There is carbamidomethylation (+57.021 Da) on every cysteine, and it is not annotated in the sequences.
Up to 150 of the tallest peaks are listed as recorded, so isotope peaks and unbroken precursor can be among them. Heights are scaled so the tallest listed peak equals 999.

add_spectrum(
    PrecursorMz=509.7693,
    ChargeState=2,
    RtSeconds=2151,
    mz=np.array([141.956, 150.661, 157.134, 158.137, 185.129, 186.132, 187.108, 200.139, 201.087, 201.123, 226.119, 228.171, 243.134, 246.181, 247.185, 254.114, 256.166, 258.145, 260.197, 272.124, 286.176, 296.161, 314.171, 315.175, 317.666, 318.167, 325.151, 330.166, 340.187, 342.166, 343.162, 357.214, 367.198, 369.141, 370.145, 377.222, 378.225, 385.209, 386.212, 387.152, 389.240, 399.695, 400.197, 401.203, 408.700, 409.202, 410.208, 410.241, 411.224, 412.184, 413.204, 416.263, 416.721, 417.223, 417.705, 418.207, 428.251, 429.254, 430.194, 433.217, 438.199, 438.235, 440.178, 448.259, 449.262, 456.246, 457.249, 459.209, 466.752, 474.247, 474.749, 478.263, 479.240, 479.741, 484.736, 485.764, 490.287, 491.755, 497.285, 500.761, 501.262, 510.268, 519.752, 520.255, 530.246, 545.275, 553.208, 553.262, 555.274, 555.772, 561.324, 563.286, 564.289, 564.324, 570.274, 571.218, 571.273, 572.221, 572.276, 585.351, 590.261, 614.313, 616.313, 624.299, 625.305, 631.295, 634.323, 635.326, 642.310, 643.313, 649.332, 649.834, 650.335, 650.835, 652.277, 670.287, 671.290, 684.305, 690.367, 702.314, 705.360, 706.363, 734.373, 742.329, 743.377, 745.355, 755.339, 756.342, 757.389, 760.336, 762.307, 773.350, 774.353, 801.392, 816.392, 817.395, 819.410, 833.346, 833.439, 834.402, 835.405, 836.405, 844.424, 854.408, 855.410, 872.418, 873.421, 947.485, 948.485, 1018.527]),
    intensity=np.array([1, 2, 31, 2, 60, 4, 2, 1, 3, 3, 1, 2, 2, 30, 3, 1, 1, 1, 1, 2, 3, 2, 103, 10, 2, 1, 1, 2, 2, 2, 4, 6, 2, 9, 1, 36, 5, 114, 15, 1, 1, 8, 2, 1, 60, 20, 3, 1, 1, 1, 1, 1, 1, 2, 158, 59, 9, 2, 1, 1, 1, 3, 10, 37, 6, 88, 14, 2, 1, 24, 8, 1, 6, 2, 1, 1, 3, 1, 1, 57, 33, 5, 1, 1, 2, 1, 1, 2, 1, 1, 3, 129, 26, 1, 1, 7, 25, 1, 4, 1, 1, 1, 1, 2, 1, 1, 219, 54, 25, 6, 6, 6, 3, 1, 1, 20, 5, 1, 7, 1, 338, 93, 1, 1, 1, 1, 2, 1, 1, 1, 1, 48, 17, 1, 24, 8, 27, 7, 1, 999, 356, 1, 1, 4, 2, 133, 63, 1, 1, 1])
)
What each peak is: 157.134 a2; 158.137 a2 13C; 185.129 b2; 186.132 b2 13C; 201.087 internal-EA; 228.171 y2-H2O; 243.134 internal-IE; 246.181 y2; 247.185 y2 13C; 254.114 internal-EAA-H2O; 272.124 internal-EAA; 286.176 a3; 296.161 b3-H2O; 314.171 b3; 315.175 b3 13C; 317.666 y6++; 318.167 y6++ 13C; 357.214 a4; 367.198 b4-H2O; 377.222 y3; 378.225 y3 13C; 385.209 b4; 386.212 b4 13C; 387.152 internal-EAAD; 408.700 y8-H2O++; 409.202 y8-H2O++ 13C; 417.705 y8++; 418.207 y8++ 13C; 428.251 a5; 429.254 a5 13C; 438.235 b5-H2O; 448.259 y4; 449.262 y4 13C; 456.246 b5; 457.249 b5 13C; 474.247 y9++; 474.749 y9++ 13C; 500.761 prec-H2O++; 501.262 prec-H2O++ 13C; 545.275 y5-H2O; 553.262 b6-H2O; 563.286 y5; 564.289 y5 13C; 571.273 b6; 572.276 b6 13C; 614.313 a7; 616.313 y6-H2O; 624.299 b7-H2O; 625.305 b7-H2O 13C; 634.323 y6; 635.326 y6 13C; 642.310 b7; 643.313 b7 13C; 705.360 y7; 706.363 y7 13C; 745.355 a8; 755.339 b8-H2O; 756.342 b8-H2O 13C; 773.350 b8; 774.353 b8 13C; 816.392 y8-H2O; 817.395 y8-H2O 13C; 834.402 y8; 835.405 y8 13C; 836.405 y8 13C2; 844.424 a9; 854.408 b9-H2O; 855.410 b9-H2O 13C; 872.418 b9; 873.421 b9 13C; 947.485 y9; 948.485 y9 13C; 1018.527 prec
Sequences that fit:
  AIEAADAMVK 0.99
Modifications: none; Error: +7.4 ppm; Intensity explained: 95%; Peptide ends: one end was not made by the enzyme; Stretches of unproven order: none

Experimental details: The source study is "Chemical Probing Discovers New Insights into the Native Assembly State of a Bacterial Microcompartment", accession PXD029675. The sample was taken from Salmonella enterica subsp. enterica serovar Typhimurium str. LT2. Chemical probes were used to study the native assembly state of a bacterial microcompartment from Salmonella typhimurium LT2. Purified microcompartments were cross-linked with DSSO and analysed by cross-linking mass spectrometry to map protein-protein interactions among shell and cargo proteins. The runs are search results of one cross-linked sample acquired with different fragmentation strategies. The digesting enzyme was trypsin. Fragmentation was carried out by CID, with Orbitrap Fusion Lumos as the instrument.